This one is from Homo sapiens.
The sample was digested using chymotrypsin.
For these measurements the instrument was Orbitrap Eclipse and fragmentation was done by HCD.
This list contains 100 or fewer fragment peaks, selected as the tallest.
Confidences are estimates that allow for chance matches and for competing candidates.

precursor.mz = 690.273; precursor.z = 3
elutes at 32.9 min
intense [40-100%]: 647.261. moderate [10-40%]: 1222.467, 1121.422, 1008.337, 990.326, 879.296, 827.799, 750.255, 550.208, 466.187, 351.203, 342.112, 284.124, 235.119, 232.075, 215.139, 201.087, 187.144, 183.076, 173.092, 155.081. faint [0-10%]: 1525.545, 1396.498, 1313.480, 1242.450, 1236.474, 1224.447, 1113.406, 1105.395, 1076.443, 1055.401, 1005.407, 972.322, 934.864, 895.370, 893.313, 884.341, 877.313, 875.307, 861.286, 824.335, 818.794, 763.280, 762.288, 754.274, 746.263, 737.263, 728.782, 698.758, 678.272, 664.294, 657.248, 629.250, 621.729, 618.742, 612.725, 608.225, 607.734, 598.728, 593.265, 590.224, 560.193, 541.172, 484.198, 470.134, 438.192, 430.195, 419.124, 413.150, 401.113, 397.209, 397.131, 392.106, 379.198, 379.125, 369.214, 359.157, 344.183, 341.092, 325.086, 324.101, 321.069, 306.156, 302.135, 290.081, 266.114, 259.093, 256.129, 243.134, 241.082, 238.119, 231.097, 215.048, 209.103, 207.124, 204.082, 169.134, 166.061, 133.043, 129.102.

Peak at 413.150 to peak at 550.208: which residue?
Delta = 137.058; match: histidine (H) (residue mass 137.059).

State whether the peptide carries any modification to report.
Yes, the peptide carries carbamidomethylation on C7, carbamidomethylation on C8 and carbamidomethylation on C16.

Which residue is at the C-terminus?
Tyrosine (Y).

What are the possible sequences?
* EATLEEC(+57.02)C(+57.02)AKDDPHAC(+57.02)Y, probability 0.99

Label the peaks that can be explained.
647.261 = y(5) | 173.092 = a(2) | 827.799 = y(13)^2 | 284.124 = b(3)-H2O | 342.112 = y(2) | 201.087 = b(2) | 183.076 = b(2)-H2O | 550.208 = y(4) | 466.187 = internal PHAC(+57.02) | 306.156 = internal PHA | 763.280 = y(12)^2 | 1005.407 = y(8) | 818.794 = y(13)-H2O^2 | 1076.443 = y(9) | 1236.474 = y(10) | 698.758 = y(11)^2 | 413.150 = y(3) | 884.341 = y(14)^2 | 133.043 = immonium C(cam) | 877.313 = y(7) | 302.135 = b(3) | 401.113 = internal EEC(+57.02)-H2O | 397.209 = b(4)-H2O | 754.274 = y(12)-H2O^2 | 1396.498 = y(11) | 359.157 = internal KDD | 344.183 = internal TLE | 934.864 = y(15)^2 | 324.101 = y(2)-H2O | 762.288 = y(6) | 392.106 = internal C(+57.02)C(+57.02)A | 419.124 = internal EEC(+57.02) | 430.195 = internal AKDD | 618.742 = y(10)^2 | 1525.545 = y(12)